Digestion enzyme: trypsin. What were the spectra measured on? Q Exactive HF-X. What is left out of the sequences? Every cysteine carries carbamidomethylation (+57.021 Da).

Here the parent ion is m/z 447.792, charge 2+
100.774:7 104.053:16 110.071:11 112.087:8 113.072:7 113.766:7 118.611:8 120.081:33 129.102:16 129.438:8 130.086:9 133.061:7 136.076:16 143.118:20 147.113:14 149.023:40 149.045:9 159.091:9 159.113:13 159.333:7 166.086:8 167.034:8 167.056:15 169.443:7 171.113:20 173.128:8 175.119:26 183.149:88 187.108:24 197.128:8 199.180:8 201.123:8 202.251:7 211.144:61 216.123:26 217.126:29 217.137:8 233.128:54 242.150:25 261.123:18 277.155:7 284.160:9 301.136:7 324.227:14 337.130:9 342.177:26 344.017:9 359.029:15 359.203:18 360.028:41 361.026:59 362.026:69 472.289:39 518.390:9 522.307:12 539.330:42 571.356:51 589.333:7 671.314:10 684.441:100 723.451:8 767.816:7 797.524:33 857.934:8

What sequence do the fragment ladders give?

Precursor record: m/z 447.792 | charge 2+ | neutral mass 893.569 Da.

y series, read from the C-terminus, beginning at water plus a proton (19.018):
y1 175.119: +156.101 = R
y3 359.203: +184.084 = a gap consistent with P + S
y4 472.289: +113.086 = L/I
y5 571.356: +99.067 = V
y6 684.441: +113.085 = L/I
y7 797.524: +113.083 = L/I
Remainder from the last y ion to MH+: 97.05 = P

The b series goes from the N-terminus, and its starting value is a proton (1.007):
b2 211.144: +210.137 = a gap consistent with L/I + P
b3 324.227: +113.083 = L/I

What the steps support is PLLVL{184.084}R; they leave the rest open. L = Leu or Ile.

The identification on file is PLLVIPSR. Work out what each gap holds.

184.084: PS, 184.085 by calculation
Total: 893.570 Da calculated, 893.569 Da from the precursor.

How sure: high, 99%
Labelled peaks:
112.087 Imm-R-NH3
175.119 y1
183.149 a2
211.144 b2
324.227 b3
342.177 y3-NH3
359.203 y3
472.289 y4
571.356 y5
684.441 y6
797.524 y7